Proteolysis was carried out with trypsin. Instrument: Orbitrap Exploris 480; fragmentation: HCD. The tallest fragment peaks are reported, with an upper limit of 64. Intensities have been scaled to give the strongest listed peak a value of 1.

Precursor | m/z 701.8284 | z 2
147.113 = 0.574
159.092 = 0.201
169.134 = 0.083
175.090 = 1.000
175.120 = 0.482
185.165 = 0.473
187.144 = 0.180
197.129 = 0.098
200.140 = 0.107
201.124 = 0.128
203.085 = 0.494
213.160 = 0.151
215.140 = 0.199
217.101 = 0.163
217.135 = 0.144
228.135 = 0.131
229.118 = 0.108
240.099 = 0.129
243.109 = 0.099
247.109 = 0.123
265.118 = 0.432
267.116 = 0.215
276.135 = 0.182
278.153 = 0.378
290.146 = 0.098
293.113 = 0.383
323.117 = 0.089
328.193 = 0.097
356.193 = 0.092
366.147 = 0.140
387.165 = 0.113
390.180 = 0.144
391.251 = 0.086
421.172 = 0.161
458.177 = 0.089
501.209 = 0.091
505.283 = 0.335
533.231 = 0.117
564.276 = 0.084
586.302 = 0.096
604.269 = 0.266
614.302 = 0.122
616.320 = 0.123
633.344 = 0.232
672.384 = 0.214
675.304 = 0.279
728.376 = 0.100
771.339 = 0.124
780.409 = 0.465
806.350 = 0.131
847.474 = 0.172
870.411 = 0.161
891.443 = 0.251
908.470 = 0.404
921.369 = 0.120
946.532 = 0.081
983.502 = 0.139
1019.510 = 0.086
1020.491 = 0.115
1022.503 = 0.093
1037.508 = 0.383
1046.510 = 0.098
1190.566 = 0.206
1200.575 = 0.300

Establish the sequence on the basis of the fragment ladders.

The precursor sits at m/z 701.8284 with charge 2+, so the neutral mass is 1401.642 Da.

y series, reading in from the C-terminus, initial value water plus a proton (19.018):
y1 147.113: +128.095 = K
y2 278.153: +131.040 = M
y4 505.283: +227.130 = perhaps A + R, or L/I + N, or Q + V (order unknown)
y5 633.344: +128.061 = Q
y6 780.409: +147.065 = F
y7 908.470: +128.061 = Q
y8 1037.508: +129.038 = E
y9 1200.575: +163.067 = Y
From the end of the y ladder to the whole peptide (MH+): 202.07 = perhaps A + M, or D + S (order unknown)

b fragments, read from the N-terminus, starting with one proton (1.007):
b2 203.085: +202.078 = perhaps A + M, or D + S, or T + T (order unknown)
b3 366.147: +163.062 = Y

Result: [202.078]YEQFQ[227.130]MK, incomplete where a mass is shown.

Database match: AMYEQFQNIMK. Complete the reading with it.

AM accounts for the 202.078 gap (calc. 202.078).
NI accounts for the 227.130 gap (calc. 227.127).
Peptide mass: 1401.642 Da (calculated).

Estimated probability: 99%
What each peak is: {"y1": 147.113, "y2": 278.153, "y4": 505.283, "y5": 633.344, "y6": 780.409, "y7": 908.470, "y8": 1037.508, "y9": 1200.575, "b2": 203.085, "b3": 366.147, "y5-NH3": 616.320, "y7-NH3": 891.443, "y8-H2O": 1019.510, "y8-NH3": 1020.491, "a2": 175.090, "int(NI-CO)": 200.140, "int(NI)": 228.135, "int(QN)": 243.109, "int(YE-CO)": 265.118, "int(QF)": 276.135, "int(YE)": 293.113, "int(QNI)": 356.193, "int(FQN)": 390.180, "int(YEQ)": 421.172}